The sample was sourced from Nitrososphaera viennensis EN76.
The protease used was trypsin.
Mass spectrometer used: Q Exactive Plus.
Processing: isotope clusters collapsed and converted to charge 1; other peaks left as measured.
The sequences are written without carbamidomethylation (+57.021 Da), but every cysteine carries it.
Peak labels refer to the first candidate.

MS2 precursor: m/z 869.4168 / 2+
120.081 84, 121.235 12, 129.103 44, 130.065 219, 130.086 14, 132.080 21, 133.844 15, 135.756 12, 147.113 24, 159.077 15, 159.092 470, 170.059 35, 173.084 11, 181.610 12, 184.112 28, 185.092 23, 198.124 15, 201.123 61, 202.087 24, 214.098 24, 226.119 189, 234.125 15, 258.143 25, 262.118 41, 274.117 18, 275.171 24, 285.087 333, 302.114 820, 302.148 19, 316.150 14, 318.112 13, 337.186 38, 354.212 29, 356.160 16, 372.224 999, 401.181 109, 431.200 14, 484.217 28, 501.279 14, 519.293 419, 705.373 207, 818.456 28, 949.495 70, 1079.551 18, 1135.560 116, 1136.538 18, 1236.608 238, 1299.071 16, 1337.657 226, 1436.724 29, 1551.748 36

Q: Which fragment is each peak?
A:
y3 372.224
b2 302.114
immonium W 159.092
y4 519.293
y10 1236.608
y11 1337.657
y5 705.373
internal PQ 226.119
y9 1135.560
b3 401.181
immonium F 120.081
y7 949.495
internal VT 201.123
y1-H2O 129.103
y13 1551.748
y3-H2O 354.212
y12 1436.724
y6 818.456
b4-H2O 484.217
y2-NH3 258.143
y1 147.113
y2 275.171
a2 274.117
internal PQ-CO 198.124
internal TG 159.077
y4-H2O 501.279
y1-NH3 130.086
internal DVT 316.150
internal GEM 318.112

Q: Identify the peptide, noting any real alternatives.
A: WDVTTGEMIWFPQK - 0.99

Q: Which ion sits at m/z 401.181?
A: What appears at m/z 401.181 is b3, namely the first 3 residues (WDV), charge 1+.

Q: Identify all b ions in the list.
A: b2 and b3.